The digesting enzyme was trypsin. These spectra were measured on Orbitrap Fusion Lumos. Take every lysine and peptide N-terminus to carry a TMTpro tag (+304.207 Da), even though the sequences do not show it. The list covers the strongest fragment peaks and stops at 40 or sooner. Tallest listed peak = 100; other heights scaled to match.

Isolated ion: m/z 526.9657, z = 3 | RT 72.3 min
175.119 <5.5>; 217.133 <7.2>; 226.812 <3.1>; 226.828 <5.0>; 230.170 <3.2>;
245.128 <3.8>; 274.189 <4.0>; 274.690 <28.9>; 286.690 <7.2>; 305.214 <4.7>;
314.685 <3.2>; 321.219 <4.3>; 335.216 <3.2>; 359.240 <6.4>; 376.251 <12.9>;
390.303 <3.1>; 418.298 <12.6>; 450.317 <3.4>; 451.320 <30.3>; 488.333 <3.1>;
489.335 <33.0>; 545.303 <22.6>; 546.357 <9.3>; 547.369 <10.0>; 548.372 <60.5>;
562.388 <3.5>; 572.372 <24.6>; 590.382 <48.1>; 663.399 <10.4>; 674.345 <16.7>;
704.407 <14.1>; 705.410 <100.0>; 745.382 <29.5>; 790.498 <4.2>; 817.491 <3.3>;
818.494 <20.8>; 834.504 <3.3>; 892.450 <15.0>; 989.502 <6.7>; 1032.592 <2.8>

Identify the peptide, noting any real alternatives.
1) LATPFAEGEALR [probable, 95%]
2) LATPFAEDAALR [unlikely, 5%]
More than one peptide fits the precursor and some of the fragments.

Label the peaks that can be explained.
175.119 (y1), 305.214 (tag ion), 359.240 (y3), 390.303 (a1), 418.298 (b1), 489.335 (b2), 545.303 (y5), 562.388 (a3), 572.372 (b3-H2O), 590.382 (b3), 674.345 (y6), 745.382 (y7), 834.504 (b5), 892.450 (y8), 989.502 (y9)

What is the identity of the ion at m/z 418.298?
m/z 418.298 is due to b1, that is, the first residue (L), charge 1+.

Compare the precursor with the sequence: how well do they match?
With a calculated m/z of 526.9652, the error comes to +0.9 ppm.

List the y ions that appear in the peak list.
y1, y3, y5, y6, y7, y8 and y9.

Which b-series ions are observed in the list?
b1, b2, b3 and b5.